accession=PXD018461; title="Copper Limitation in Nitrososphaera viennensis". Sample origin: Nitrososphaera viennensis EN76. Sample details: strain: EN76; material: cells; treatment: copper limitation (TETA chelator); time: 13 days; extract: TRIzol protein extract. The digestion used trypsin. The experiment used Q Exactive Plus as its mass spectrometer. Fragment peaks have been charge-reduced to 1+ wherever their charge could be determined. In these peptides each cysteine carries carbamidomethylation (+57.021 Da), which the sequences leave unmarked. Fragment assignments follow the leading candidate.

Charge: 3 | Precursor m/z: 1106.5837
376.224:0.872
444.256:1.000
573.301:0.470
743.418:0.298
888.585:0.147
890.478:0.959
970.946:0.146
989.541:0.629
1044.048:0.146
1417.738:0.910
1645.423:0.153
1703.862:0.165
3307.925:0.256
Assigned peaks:
ion	m/z
y4	444.256
y5 +E	573.301
y7 +AV	743.418
y8 +F	890.478
y9 +V	989.541
y14	1417.738
b3 +VLY	376.224
Possible sequences:
- VLYLGASTGTTVSHVSDIVGNSGIVFAVEPATR - about even
Observed mass: 3316.729 Da